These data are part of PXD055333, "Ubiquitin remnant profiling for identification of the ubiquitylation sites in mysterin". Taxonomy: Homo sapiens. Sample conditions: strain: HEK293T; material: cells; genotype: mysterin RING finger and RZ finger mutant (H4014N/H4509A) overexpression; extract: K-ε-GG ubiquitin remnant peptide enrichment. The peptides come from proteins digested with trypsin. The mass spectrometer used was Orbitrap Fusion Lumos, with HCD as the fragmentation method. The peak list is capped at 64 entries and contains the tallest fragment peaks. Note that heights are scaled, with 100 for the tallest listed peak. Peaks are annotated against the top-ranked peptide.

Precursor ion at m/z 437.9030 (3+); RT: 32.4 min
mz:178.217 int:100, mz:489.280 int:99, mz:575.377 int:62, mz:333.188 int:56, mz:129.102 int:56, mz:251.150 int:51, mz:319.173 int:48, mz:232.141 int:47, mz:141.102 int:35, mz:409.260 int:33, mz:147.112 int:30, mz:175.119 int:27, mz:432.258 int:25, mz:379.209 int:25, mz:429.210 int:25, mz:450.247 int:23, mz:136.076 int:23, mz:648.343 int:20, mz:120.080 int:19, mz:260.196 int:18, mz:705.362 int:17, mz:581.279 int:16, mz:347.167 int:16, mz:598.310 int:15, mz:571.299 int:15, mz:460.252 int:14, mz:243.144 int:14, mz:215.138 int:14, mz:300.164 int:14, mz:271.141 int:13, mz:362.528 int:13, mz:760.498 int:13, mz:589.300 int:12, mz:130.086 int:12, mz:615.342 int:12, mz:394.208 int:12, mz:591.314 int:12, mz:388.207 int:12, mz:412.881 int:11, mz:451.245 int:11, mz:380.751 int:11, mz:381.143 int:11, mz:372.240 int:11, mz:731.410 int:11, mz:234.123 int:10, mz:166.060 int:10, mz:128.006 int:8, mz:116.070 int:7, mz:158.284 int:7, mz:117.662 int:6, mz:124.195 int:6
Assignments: y5+ at 489.280, y3+ at 333.188, b2+ at 251.150, y1+ at 175.119, y4+ at 432.258, b3+ at 379.209, b4+ at 450.247, b5+ at 581.279, y6+ at 731.410
Possible sequences:
#1 LHQAMK(gg)GVGTR (almost certain)
Chemical formula: C54H94N20O16S
Calculated mass: 1310.6877 Da
Error: -0.4 ppm
Share of listed intensity explained: 28%
Bond coverage: 8 of 10
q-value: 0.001
Species: Homo sapiens
Order not shown by the fragments: L1-H2, G9-T10